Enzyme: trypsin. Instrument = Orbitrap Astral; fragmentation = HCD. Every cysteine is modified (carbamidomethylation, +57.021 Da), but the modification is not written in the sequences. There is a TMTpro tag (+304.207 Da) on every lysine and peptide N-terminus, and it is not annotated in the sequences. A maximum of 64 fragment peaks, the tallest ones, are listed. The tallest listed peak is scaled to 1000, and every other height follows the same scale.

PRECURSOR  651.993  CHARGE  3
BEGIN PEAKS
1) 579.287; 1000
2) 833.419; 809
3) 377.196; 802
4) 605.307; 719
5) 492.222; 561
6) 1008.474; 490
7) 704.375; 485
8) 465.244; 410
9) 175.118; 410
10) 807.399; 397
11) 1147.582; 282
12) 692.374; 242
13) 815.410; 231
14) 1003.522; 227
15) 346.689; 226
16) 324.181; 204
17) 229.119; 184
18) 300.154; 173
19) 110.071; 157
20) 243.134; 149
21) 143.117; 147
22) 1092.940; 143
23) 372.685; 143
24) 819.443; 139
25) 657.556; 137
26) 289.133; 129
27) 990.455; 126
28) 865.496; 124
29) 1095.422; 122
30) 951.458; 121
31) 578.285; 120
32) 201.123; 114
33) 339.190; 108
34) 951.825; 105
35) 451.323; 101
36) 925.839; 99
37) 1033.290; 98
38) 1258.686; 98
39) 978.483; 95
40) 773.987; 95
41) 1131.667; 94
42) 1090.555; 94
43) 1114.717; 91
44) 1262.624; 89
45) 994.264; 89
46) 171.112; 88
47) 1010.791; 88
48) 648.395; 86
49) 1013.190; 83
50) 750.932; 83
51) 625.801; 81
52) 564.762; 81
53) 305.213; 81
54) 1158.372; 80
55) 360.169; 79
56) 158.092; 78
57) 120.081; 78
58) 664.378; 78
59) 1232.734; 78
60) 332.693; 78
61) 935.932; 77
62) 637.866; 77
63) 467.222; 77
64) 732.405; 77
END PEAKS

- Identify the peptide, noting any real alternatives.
  1. CNLDGSGLEVIDAMR (99%)

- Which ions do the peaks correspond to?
  b2 (579.287), y7 (833.419), y3 (377.196), y5 (605.307), y4 (492.222), b7 (1008.474), y6 (704.375), b1 (465.244), y1 (175.118), b4 (807.399), y11 (1147.582), b3 (692.374), y7-H2O (815.410), y9 (1003.522), int LD (229.119), int GLE (300.154), int LE (243.134), int GL-CO (143.117), y2-NH3 (289.133), b7-H2O (990.455), b6 (951.458), int LD-CO (201.123), y10 (1090.555), int GL (171.112), tag ion (305.213), y3-NH3 (360.169), y1-NH3 (158.092), a3 (664.378)

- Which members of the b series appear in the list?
  b1, b2, b3, b4, b6 and b7.

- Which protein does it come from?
  Prolow-density lipoprotein receptor-related protein 1 (LRP1, Q07954), residues 1769 to 1783.

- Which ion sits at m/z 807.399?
  Peak m/z 807.399 -> b4: the first 4 residues (CNLD), charge 1+.

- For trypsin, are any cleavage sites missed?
  Count: 0.